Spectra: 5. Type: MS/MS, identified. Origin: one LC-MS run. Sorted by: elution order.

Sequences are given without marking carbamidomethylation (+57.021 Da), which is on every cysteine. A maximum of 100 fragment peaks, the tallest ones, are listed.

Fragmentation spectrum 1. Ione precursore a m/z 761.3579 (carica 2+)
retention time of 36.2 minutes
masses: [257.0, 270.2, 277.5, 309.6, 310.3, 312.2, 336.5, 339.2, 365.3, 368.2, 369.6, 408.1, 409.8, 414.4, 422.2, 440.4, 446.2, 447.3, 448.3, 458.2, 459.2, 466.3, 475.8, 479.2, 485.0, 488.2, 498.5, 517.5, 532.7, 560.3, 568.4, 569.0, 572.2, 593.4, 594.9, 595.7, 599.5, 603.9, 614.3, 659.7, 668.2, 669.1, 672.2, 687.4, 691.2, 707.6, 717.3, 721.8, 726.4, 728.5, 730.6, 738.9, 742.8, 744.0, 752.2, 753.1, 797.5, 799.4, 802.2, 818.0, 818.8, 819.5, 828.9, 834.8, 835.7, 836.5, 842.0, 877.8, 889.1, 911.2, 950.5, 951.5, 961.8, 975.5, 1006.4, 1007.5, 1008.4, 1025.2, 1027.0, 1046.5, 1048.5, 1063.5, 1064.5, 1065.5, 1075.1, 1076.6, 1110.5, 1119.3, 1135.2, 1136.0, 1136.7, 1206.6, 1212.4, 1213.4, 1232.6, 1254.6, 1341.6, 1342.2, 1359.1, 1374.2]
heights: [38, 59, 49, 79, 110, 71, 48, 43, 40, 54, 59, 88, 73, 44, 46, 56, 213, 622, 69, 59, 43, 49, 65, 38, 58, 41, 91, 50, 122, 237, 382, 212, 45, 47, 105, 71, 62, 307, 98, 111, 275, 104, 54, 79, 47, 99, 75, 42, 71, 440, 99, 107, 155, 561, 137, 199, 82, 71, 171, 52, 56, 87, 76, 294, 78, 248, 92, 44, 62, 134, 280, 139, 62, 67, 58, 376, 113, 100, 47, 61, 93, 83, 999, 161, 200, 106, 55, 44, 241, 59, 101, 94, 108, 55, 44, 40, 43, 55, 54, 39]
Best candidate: GEEAAGGDQFIHER(+6)
Match probability: 0.99
Next best: none
Chemical formula: C57[13C]6H94N20O24; Calculated monoisotopic mass: 1520.6951 Da; Error: +4.0 ppm; Backbone bonds with an ion: 11 of 13; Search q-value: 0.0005
What each peak is: y2 310.3; y3 447.3; y3 isotope 448.3; b5 458.2; y9^2+ 532.7; y4 560.3; y10^2+ 568.4; b7 572.2; y11^2+ 603.9; y12^2+ 668.2; y5 707.6; precursor-H2O^2+ 752.2; y7 950.5; y7 isotope 951.5; y8 1007.5; y8 isotope 1008.4; y9-H2O 1046.5; y9 1064.5; y9 isotope 1065.5; y11 1206.6; b12 1212.4; b12 isotope 1213.4; b13 1341.6

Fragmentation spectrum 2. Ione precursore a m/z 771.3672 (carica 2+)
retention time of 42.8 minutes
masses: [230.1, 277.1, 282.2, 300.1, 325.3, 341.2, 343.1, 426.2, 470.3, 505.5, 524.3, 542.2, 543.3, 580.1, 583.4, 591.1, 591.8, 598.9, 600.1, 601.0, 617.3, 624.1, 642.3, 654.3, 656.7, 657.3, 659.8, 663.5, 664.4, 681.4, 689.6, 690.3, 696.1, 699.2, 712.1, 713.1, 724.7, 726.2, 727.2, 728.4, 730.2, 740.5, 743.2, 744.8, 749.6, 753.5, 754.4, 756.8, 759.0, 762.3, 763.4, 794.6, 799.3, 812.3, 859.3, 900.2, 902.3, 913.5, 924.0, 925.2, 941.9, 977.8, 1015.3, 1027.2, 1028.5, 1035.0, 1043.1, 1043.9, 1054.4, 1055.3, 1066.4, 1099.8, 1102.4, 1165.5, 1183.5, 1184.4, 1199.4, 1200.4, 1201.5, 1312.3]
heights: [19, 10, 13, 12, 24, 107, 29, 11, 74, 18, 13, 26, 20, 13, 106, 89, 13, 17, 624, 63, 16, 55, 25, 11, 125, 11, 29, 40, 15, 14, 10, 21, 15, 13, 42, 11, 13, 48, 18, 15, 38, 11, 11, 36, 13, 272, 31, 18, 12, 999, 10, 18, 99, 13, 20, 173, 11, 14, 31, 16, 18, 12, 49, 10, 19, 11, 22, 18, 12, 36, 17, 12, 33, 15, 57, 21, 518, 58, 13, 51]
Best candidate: QTLPSDTSELECR(+6)
Match probability: 0.99
Next best: none
Chemical formula: C55[13C]6H102N18O26S; Calculated monoisotopic mass: 1540.7135 Da; Error: +4.1 ppm; Backbone bonds with an ion: 10 of 12; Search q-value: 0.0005
What each peak is: y2 341.2; b3 343.1; y3 470.3; y4 583.4; y10-H2O^2+ 591.1; y10^2+ 600.1; b6-H2O 624.1; b6 642.3; y11^2+ 656.7; y5 712.1; y5 isotope 713.1; b7-NH3 726.2; b7-NH3 isotope 727.2; precursor-H2O^2+ 762.3; y6 799.3; y7 900.2; y8 1015.3; b10-NH3 1055.3; y9 1102.4; b11-H2O 1183.5; y10 1199.4; y10 isotope 1200.4; y11 1312.3

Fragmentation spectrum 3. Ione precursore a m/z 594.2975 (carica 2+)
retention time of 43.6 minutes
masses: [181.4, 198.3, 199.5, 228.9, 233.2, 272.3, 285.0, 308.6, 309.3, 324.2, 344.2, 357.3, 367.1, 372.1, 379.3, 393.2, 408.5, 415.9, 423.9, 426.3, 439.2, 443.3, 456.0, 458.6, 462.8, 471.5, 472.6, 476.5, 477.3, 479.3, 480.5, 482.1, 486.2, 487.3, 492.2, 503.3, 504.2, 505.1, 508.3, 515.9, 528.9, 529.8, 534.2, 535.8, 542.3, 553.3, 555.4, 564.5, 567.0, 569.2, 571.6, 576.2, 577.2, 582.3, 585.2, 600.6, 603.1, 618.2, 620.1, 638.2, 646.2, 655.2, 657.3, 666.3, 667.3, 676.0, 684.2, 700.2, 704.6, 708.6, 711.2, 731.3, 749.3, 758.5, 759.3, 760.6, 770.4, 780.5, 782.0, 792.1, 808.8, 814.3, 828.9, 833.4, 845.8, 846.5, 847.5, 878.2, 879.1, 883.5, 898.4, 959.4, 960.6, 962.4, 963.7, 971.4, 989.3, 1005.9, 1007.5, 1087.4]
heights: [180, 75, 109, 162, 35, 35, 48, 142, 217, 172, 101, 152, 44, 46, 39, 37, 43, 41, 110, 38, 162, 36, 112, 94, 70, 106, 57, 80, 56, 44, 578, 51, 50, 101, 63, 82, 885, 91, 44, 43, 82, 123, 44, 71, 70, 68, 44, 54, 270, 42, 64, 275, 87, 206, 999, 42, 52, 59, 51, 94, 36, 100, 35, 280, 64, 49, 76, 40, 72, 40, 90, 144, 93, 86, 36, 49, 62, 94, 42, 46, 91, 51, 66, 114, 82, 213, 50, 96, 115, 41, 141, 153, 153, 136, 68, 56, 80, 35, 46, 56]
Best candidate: EVLDQVCYR(+6)
Match probability: 0.99
Next best: none
Chemical formula: C44[13C]6H80N14O17S; Calculated monoisotopic mass: 1186.5748 Da; Error: +4.8 ppm; Backbone bonds with an ion: 8 of 8; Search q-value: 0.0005
What each peak is: b2 228.9; b3-H2O 324.2; y2 344.2; y6^2+ 423.9; b4-H2O 439.2; y7^2+ 480.5; y3-H2O 486.2; y3 504.2; y3 isotope 505.1; y8^2+ 529.8; y4 603.1; b6-H2O 666.3; b6 684.2; y5 731.3; y6 846.5; y6 isotope 847.5; y7 959.4; b8-H2O 989.3; b8 1007.5

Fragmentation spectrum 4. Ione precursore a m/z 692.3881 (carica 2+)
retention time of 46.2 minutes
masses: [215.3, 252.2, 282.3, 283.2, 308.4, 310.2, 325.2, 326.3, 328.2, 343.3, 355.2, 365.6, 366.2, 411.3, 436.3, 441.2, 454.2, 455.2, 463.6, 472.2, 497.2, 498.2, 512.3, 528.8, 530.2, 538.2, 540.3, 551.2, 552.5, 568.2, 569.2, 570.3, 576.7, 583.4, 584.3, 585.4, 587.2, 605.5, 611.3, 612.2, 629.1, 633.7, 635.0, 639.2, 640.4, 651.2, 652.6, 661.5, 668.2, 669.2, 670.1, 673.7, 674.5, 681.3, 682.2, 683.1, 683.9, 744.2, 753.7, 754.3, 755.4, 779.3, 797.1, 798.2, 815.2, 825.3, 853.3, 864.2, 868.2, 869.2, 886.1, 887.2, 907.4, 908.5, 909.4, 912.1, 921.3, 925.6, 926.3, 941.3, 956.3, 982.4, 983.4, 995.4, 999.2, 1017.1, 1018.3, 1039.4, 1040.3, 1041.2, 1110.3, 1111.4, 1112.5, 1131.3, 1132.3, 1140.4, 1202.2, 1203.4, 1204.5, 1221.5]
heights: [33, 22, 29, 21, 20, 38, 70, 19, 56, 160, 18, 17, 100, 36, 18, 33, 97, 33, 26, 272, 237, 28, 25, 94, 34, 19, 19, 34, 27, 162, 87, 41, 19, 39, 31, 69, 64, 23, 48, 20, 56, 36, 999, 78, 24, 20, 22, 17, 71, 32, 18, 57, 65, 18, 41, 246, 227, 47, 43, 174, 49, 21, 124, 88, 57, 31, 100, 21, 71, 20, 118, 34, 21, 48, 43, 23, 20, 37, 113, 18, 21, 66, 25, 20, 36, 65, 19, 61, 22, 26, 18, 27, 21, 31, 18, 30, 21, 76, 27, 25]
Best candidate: DVLLQVEDER(+6)R(+6)
Match probability: 0.99
Next best: none
Chemical formula: C45[13C]12H98N18O21; Calculated monoisotopic mass: 1382.7557 Da; Error: +4.3 ppm; Backbone bonds with an ion: 8 of 10; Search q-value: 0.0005
What each peak is: b3-H2O 310.2; y2-H2O 325.2; b3 328.2; y2 343.3; b4 441.2; y3-H2O 454.2; y3 472.2; y8^2+ 528.8; b5-H2O 551.2; y4 587.2; y10^2+ 635.0; b6-NH3 651.2; b6 668.2; b6 isotope 669.2; precursor-H2O^2+ 683.1; b7-H2O 779.3; y7-NH3 926.3; b10 1203.4; b10 isotope 1204.5

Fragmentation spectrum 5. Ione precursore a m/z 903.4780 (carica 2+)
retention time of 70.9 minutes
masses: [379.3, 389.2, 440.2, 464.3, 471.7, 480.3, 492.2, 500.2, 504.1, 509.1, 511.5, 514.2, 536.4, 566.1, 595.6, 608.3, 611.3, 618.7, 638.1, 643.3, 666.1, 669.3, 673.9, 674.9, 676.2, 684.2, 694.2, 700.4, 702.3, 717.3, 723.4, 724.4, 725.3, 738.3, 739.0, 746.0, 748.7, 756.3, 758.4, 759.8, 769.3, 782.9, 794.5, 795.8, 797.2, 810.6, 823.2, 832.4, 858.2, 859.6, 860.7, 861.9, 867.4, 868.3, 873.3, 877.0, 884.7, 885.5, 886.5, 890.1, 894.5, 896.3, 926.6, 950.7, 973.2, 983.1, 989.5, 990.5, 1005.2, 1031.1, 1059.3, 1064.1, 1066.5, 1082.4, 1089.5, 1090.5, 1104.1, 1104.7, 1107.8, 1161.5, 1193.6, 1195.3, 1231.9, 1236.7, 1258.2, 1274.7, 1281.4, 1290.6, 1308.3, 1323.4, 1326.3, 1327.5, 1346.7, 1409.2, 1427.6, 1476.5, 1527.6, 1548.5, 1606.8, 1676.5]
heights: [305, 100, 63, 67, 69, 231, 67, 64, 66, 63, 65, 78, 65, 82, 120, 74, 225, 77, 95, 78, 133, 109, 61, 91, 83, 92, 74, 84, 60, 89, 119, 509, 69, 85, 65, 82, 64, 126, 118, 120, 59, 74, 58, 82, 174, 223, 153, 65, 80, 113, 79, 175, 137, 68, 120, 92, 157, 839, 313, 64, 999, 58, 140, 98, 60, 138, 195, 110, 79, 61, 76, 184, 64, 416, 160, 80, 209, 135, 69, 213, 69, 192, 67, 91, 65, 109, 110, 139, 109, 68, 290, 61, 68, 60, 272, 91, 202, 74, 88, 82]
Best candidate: SLEEGEGPIAVIMTPTR(+6)
Match probability: 0.99
Next best: none
Chemical formula: C71[13C]6H130N20O27S; Calculated monoisotopic mass: 1804.9336 Da; Error: +4.3 ppm; Backbone bonds with an ion: 9 of 16; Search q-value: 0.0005
What each peak is: y3 379.3; y4 480.3; y5 611.3; b7-H2O 684.2; b7 702.3; y6 724.4; y6 isotope 725.3; y14^2+ 739.0; y7 823.2; y9-H2O 989.5; y9-H2O isotope 990.5; b11 1082.4; y10 1104.7; y11 1161.5; b12 1195.3; y12 1290.6; b14 1427.6; y14 1476.5

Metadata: The biological material was derived from Mus musculus. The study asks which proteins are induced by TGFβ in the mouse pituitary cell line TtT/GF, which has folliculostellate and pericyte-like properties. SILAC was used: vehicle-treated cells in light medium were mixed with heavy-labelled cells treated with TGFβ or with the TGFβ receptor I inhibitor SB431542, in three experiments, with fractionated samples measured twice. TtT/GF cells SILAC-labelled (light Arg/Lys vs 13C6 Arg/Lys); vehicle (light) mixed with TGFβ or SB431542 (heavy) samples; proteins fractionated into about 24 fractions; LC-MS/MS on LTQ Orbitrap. Recorded for this sample: strain: TtT/GF; material: cultured cells; silac mix: vehicle (light) and SB431542 TGFβ receptor I inhibitor (heavy); fraction: fraction 2. The protease here was trypsin. The spectra were recorded on LTQ Orbitrap. Fragment masses are of low resolution, good to about 0.5 m/z.